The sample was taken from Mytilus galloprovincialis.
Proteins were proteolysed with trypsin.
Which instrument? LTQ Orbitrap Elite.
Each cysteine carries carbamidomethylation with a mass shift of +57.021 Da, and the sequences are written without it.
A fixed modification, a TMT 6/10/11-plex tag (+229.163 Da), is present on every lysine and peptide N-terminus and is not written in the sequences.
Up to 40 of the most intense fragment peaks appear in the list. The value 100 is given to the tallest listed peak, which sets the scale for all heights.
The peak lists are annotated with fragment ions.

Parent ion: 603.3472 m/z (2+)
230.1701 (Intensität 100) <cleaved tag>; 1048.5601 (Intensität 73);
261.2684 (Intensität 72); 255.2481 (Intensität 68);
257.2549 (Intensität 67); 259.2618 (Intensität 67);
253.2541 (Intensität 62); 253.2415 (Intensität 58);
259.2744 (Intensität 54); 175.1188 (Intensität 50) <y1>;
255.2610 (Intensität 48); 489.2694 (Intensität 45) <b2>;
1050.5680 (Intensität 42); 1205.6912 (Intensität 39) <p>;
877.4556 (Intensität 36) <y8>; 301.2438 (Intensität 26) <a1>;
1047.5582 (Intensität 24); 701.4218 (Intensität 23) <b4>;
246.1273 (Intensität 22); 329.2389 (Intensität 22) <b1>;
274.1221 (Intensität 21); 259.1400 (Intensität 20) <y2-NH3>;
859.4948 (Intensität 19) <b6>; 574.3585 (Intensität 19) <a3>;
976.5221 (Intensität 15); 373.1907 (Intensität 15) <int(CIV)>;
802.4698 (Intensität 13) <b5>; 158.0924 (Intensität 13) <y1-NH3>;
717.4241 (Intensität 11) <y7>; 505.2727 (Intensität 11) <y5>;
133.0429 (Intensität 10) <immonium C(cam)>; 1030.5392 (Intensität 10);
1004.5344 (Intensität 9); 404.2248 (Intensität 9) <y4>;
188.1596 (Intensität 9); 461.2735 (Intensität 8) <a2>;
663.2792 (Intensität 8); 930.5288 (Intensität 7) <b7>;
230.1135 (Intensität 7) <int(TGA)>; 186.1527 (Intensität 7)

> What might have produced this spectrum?
1) VCIVTGATR | 0.99

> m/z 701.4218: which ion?
Identity of m/z 701.4218: b4 - the first 4 residues (VCIV), charge 1+.

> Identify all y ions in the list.
y1, y4, y5, y7 and y8.

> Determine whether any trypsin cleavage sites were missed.
No missed sites.